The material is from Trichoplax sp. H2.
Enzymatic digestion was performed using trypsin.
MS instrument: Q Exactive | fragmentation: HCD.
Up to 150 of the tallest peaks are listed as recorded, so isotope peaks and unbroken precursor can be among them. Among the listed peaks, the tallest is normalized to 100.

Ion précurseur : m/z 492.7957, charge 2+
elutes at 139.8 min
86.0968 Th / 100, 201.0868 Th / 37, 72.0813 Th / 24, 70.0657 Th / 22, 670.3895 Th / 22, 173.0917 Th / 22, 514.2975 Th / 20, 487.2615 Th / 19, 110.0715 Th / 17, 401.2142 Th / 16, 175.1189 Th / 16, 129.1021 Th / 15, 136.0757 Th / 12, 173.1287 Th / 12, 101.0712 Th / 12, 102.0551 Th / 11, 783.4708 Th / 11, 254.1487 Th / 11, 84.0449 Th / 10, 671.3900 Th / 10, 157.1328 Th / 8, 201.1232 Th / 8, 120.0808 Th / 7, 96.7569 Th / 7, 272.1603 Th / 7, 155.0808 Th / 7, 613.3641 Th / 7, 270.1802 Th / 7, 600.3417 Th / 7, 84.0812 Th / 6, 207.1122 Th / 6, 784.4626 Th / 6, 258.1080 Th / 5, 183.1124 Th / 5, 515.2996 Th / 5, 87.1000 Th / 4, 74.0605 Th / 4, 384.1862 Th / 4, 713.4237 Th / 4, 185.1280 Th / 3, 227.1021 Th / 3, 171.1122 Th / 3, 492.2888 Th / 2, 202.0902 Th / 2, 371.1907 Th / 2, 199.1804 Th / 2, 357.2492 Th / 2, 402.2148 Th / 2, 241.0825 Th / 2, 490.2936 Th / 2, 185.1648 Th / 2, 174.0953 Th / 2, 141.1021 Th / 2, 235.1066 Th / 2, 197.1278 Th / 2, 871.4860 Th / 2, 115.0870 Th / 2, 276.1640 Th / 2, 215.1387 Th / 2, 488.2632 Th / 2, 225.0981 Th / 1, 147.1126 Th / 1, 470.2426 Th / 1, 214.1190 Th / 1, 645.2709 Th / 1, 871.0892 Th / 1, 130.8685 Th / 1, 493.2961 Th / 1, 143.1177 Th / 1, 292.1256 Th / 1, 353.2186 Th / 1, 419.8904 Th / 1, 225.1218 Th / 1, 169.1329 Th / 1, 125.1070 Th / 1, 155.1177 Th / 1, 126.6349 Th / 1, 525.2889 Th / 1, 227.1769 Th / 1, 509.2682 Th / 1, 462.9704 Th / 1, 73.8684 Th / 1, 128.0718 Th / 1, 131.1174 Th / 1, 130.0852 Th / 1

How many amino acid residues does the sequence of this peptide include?
The peptide is 9 residues long.

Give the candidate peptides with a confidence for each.
LSALLPNTR (confidence 0.99)

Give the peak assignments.
70.0657 = imm(P), 74.0605 = imm(T), 86.0968 = imm(L/I), 87.1000 = imm(L/I) 13C, 173.1287 = a2, 175.1189 = y1, 183.1124 = b2-H2O, 201.1232 = b2, 254.1487 = b3-H2O, 272.1603 = b3, 276.1640 = y2, 470.2426 = y4-NH3, 487.2615 = y4, 488.2632 = y4 13C, 600.3417 = y5, 713.4237 = y6, 784.4626 = y7, 871.4860 = y8